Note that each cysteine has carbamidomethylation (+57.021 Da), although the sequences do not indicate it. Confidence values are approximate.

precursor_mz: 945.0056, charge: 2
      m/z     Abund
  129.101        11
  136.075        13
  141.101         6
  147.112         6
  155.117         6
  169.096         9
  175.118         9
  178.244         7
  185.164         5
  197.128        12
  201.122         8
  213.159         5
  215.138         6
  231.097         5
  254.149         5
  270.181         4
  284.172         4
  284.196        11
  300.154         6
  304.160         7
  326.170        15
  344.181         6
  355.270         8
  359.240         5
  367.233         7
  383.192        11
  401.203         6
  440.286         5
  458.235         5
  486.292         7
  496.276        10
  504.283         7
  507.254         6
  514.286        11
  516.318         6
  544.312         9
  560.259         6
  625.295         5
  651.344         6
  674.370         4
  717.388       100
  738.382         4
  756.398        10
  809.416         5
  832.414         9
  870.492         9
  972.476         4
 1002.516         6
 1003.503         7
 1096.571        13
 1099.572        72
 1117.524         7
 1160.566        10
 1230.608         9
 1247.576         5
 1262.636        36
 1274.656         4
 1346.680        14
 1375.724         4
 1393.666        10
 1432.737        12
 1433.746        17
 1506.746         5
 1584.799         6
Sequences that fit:
1) ITELGIYPAVDPLGSTSR: 99%
Modified residues: none
Chemical formula: C84H137N21O28
Intensity explained: 60%
Bond coverage: 11 of 17
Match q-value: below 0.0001
Taxon: Prevotella intermedia
Matched peaks: 136.08: imm. Y | 141.10: internal PA-CO | 169.10: internal PA | 175.12: y1 | 197.13: b2-H2O | 215.14: b2 | 231.10: internal TE | 284.20: internal LGI | 300.15: internal ELG | 326.17: b3-H2O | 344.18: b3 | 383.19: internal PAVD | 401.20: internal TELG | 486.29: a5 | 496.28: b5-H2O | 507.25: y5 | 514.29: b5 | 717.39: y7 | 832.41: y8 | 1002.52: y10 | 1099.57: y11 | 1262.64: y12 | 1375.72: y13 | 1432.74: y14 | 1433.75: y14 isotope
Likely interfering peptide: VLGILYINNNVSDDAIR, 2+, precursor 945.01. Ions: 213.16: b2 | 270.18: b3 | 359.24: y3 | 1117.52: y10 | 1230.61: y11 | 1393.67: y12 | 1506.75: y13

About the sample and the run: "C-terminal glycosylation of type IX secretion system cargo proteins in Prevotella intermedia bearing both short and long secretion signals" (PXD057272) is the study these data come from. This one is from Prevotella intermedia ATCC 25611 = DSM 20706. Recorded for this sample: strain: ATCC 25611; medium: brain-heart infusion and tryptic soy broth with hemin, vitamin K and cysteine; time: 24 h growth. For digestion, trypsin was used. The experiment used Orbitrap Fusion Lumos as its mass spectrometer.